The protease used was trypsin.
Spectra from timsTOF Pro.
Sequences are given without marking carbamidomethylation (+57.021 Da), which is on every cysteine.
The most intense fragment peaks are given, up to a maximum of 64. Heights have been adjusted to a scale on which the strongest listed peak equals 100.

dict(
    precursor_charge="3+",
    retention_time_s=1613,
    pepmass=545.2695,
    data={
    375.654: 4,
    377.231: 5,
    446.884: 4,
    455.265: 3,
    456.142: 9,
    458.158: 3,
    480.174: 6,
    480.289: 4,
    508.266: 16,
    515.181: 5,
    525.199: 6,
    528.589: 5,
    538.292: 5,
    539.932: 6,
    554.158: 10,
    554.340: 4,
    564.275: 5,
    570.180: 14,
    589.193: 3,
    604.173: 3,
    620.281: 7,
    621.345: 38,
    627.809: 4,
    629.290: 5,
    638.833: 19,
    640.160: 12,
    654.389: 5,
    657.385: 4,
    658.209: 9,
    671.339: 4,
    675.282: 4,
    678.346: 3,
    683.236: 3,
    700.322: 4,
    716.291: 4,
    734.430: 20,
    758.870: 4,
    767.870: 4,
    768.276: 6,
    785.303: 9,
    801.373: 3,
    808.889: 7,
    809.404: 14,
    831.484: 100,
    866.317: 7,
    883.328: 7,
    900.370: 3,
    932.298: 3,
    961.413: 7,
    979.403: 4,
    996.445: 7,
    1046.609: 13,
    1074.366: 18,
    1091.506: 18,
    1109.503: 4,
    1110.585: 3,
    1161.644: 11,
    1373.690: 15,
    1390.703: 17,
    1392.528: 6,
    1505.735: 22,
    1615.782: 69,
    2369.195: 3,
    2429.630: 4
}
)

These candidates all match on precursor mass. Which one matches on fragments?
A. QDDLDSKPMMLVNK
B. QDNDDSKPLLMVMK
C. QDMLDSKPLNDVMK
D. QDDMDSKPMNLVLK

Option B, QDNDDSKPLLMVMK. b and y ion matches: 2 for A, 12 for B, 3 for C and 2 for D.

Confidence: very high, 99%
Peaks accounted for: y4 = 508.266, y5 = 621.345, y6 = 734.430, y7 = 831.484, y8(2+) = 480.289, y9 = 1046.609, y10 = 1161.644, y11(2+) = 638.833, y12 = 1390.703, y13 = 1505.735, b8 = 900.370, b11(2+) = 629.290, y12-NH3 = 1373.690, b4-NH3 = 456.142, b5-H2O = 570.180, b7-H2O = 785.303, b10-NH3 = 1109.503, b11-H2O(2+) = 620.281, int PLLM = 455.265, int PLLMV = 554.340